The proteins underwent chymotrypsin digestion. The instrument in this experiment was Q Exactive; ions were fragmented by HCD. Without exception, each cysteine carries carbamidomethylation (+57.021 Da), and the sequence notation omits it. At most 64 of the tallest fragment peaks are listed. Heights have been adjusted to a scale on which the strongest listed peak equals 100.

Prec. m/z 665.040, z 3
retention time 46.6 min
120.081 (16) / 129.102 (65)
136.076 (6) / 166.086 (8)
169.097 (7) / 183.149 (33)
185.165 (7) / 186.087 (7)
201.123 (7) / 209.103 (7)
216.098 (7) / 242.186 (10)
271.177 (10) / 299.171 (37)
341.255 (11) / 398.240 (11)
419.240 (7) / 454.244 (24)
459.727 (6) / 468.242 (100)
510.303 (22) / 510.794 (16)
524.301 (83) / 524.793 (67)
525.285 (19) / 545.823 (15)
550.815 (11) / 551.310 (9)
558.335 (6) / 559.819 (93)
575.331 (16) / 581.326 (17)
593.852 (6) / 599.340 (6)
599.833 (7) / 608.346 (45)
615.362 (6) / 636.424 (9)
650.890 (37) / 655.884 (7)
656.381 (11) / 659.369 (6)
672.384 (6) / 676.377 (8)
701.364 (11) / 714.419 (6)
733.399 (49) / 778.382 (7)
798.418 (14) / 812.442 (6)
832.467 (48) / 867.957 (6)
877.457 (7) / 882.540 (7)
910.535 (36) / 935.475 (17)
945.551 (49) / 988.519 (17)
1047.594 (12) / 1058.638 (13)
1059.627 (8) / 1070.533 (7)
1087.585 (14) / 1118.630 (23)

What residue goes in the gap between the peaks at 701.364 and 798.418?
Here the gap is 97.054, a match for proline (P) with its residue mass of 97.053.

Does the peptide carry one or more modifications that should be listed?
No.

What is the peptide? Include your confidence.
KLQMEAPHIIVGTPGRVF [firm]

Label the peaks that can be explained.
166.086 y1+ | 575.331 y5+ | 676.377 y6+ | 733.399 y7+ | 832.467 y8+ | 945.551 y9+ | 1058.638 y10+ | 812.442 y15++ | 242.186 b2+ | 701.364 b6+ | 798.418 b7+ | 935.475 b8+ | 468.242 b8++ | 581.326 b10++ | 659.369 b12++ | 867.957 y16-NH3++ | 459.727 b8-NH3++ | 419.240 internal-APHI | 120.081 Imm-F

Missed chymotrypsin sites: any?
Missed after L2; count 1.

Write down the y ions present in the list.
y1, y5, y6, y7, y8, y9, y10 and y15.

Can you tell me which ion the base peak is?
The ion observed at m/z 468.242 is b8++. It represents the first 8 residues (KLQMEAPH), charge 2+.

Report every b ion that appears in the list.
b2, b6, b7, b8, b10 and b12.